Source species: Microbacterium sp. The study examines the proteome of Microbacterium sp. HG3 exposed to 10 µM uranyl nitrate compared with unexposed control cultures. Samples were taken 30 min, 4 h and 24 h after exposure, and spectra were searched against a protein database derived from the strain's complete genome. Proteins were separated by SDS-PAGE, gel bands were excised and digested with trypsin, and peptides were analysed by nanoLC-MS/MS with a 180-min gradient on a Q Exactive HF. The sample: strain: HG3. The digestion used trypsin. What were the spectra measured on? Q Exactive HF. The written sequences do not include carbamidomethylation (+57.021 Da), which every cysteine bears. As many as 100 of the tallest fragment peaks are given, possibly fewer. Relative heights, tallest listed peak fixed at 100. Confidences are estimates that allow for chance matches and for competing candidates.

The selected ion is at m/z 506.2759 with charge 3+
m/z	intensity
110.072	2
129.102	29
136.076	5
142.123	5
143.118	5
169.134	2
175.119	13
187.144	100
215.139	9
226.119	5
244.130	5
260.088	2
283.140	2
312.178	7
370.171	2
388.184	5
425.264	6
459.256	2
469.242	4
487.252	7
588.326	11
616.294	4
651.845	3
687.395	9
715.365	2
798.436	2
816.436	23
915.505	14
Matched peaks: 175.119 y1 +R | 312.178 y2 +H | 425.264 y3 +L | 588.326 y4 +Y | 687.395 y5 +V | 816.436 y6 +E | 915.505 y7 +V | 651.845 y11++ | 215.139 b2 +TI | 187.144 a2 | 244.130 int. DK | 260.088 int. SGD | 388.184 int. SGDK | 110.072 Imm-H | 136.076 Imm-Y
Proposed peptide: TISGDKVEVYLHR
Reliability: 0.99
Mods: none; Calculated mass: 1515.8045 Da; Share of listed intensity explained: 75%; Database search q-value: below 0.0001; Protein: Translation elongation factor Ts (tsf, A0ACD4B1G6); Location: 143-155; Measured neutral mass: 1515.806 Da; Residues whose order the peaks leave open: T1-I2, S3-K6